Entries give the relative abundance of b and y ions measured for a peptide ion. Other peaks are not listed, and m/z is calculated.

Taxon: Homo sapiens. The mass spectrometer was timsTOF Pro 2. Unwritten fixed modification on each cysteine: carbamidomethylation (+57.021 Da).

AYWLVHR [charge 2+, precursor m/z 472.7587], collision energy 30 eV
312.178=33 = y2
411.246=35 = y3
524.330=29 = y4
710.410=100 = y5
873.473=15 = y6

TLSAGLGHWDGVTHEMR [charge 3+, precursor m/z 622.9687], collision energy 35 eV
435.202=14 = y3
565.756=36 = y9^2
572.261=48 = y4
634.285=32 = y10^2
662.796=31 = y11^2
673.309=28 = y5
719.338=28 = y12^2
747.849=38 = y13^2
772.377=26 = y6
781.373=32 = b15^2
783.368=45 = y14^2
826.884=100 = y15^2
829.398=21 = y7
883.426=30 = y16^2
944.425=41 = y8
1038.500=25 = b10
1130.505=29 = y9
1194.590=5 = b12
1267.564=77 = y10
1324.585=20 = y11

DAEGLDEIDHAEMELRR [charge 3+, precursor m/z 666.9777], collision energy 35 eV
316.114=73 = b3
373.135=34 = b4
444.304=55 = y3
452.737=46 = y7^2
521.267=71 = y8^2
578.780=53 = y9^2
635.322=42 = y10^2
699.843=66 = y11^2
730.289=59 = b7
757.357=100 = y12^2
813.899=74 = y13^2
842.410=41 = y14^2
904.467=51 = y7
906.931=63 = y15^2
942.449=31 = y16^2
1041.526=38 = y8

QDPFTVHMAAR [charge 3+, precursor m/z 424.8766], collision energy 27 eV
293.150=100 = y5^2
317.193=75 = y3
342.684=35 = y6^2
393.208=27 = y7^2
413.198=11 = b7^2
448.234=43 = y4
466.742=71 = y8^2
515.269=54 = y9^2
585.293=86 = y5
684.361=89 = y6
688.330=58 = b6
785.409=33 = y7
932.477=55 = y8